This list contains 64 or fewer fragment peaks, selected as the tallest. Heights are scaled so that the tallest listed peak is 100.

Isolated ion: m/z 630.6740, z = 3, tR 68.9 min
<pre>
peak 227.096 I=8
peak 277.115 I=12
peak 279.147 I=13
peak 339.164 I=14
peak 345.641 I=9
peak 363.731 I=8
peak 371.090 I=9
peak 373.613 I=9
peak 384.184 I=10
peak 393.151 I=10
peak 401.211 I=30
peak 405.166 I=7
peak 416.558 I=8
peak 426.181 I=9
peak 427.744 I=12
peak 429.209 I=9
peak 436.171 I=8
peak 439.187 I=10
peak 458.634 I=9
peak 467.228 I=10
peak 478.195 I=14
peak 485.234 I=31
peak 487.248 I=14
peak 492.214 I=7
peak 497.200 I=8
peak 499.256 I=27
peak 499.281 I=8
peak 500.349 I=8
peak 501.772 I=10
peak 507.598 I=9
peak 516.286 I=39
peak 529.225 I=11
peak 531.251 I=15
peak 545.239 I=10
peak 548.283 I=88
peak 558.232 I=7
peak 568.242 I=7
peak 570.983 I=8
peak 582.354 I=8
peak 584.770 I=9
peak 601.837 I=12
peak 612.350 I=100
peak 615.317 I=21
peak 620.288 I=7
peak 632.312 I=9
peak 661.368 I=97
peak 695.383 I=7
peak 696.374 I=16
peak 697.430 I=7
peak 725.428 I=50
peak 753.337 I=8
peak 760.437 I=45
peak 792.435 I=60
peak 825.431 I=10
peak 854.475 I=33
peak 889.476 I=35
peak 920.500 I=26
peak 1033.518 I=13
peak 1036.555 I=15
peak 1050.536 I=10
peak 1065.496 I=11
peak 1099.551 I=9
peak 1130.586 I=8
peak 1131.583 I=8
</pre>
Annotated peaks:
b5: 612.350
y5: 661.368
y4: 548.283
b6: 725.428
y6: 760.437
y7: 889.476
b7: 854.475
y3: 401.211
b4: 499.256
y11^2: 696.374
y4-17: 531.251
y8: 1036.555
b7^2: 427.744
y3-17: 384.184
b9 M+1: 1131.583
b9: 1130.586
Possible identities:
  [Carbamidomethyl]-RGDLIIEFEVIFPER: 0.50
  RGD[Carbamidomethyl]LIIEFEVIFPER: 0.05
  none of these: 0.45
The peaks do not settle the modification site.

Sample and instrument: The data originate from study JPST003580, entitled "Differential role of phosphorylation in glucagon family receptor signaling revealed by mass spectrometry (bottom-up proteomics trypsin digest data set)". Organism of origin: Homo sapiens. The sample: strain: FreeStyle 293-F; material: cells; treatment: GIP (1-42); dose: 1 µM; time: 10 min. The proteins underwent trypsin digestion.